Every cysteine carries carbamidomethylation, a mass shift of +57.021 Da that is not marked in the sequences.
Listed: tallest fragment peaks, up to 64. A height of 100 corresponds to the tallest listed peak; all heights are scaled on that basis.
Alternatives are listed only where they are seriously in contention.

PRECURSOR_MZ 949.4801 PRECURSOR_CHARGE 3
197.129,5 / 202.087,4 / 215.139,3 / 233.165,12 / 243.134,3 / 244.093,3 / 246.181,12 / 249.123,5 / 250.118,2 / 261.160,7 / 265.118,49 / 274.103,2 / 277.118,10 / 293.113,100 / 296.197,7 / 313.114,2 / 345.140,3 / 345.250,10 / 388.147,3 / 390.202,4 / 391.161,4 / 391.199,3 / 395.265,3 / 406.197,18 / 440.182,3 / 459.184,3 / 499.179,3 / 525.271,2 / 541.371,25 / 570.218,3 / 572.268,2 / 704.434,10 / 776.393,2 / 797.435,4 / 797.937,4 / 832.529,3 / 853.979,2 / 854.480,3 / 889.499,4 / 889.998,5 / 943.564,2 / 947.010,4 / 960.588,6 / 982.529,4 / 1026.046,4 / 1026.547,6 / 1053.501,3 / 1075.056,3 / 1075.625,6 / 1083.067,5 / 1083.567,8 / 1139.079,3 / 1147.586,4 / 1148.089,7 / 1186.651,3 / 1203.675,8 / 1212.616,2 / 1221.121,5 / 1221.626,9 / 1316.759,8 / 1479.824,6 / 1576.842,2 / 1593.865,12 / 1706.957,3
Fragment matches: y2 +VK (246.181); y3 +V (345.250); y5 +PV (541.371); y6 +Y (704.434); y7 +K (832.529); y8 +Q (960.588); y9 +D (1075.625); y10 +Q (1203.675); y11 +L (1316.759); y12 +Y (1479.824); y13 +N (1593.865); y13^2+ (797.435); y14 +I (1706.957); y14^2+ (853.979); y15^2+ +A (889.499); y16^2+ +D (947.010); y17^2+ +A (982.529); y18^2+ +S (1026.046); y19^2+ +N (1083.067); y20^2+ +E (1147.586); y21^2+ +F (1221.121); b2 +YE (293.113); b3 +I (406.197); y8-NH3 (943.564); y10-NH3 (1186.651); y13-NH3 (1576.842); y20-NH3^2+ (1139.079); y21-NH3^2+ (1212.616); a2 (265.118); int PV (197.129); int EI-CO (215.139); int IF-CO (233.165); int EI (243.134); int EN (244.093); int FE-CO (249.123); int IF (261.160); int SAD (274.103); int FE (277.118); int PVV (296.197); int SADA (345.140); int NSAD (388.147); int EIF (390.202); int FEN (391.161); int INY (391.199); int PVVV (395.265); y13^2+ isotope (797.937); y14^2+ isotope (854.480); y15^2+ isotope (889.998); y18^2+ isotope (1026.547); y19^2+ isotope (1083.567); y20^2+ isotope (1148.089); y21^2+ isotope (1221.626)
Sequences that fit: {"YEIFENSADAINYLQDQKYPVVVK": "firm"}
Modified residues: none; Formula: C131H196N30O41; Precursor mass error: +0.4 ppm; Share of listed intensity explained: 93%; Cleavages seen: 20 of 23; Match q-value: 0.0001; Protein: Phosphoribosylamine--glycine ligase (purD, A3DEU8); Location: 120-143; Species: Acetivibrio thermocellus; Observed mass: 2845.418 Da

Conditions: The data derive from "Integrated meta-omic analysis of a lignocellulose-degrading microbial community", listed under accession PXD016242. Conditions of this sample: organism: SEM1b microbial consortium (Ruminiclostridium thermocellum, Coprothermobacter proteolyticus, Methanothermobacter thermautotrophicus and others); material: cells from culture; medium: spruce cellulose medium; time: 23 h. The sample was digested using trypsin. Spectra were recorded on Q Exactive using HCD fragmentation.